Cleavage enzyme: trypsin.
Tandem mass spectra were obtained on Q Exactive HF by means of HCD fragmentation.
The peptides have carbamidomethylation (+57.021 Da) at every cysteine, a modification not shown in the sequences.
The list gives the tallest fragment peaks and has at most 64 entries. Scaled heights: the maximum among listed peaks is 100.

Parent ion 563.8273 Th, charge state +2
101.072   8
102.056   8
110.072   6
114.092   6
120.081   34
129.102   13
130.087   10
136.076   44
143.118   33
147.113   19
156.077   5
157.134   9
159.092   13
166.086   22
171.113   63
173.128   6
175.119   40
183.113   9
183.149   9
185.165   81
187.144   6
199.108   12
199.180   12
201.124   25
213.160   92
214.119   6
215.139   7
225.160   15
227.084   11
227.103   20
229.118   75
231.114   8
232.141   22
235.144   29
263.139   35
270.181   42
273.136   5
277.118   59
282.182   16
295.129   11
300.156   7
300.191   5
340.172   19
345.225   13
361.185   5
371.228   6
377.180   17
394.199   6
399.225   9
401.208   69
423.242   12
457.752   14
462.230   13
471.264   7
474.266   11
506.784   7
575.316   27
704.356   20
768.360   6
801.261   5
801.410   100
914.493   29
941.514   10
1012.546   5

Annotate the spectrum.
  102.056 Imm-E
  175.119 y1
  185.165 a2
  213.160 b2
  361.185 y3
  401.208 y7²⁺
  457.752 y8²⁺
  462.230 y4
  575.316 y5
  704.356 y6
  801.410 y7
  914.493 y8

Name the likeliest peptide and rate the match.
LVLPELTADR (confidence 0.99)

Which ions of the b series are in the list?
b2.

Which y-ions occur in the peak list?
y1, y3, y4, y5, y6, y7 and y8.

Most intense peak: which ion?
Peak m/z 801.410 -> y7: the last 7 residues (PELTADR), charge 1+.

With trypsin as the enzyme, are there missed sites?
Zero.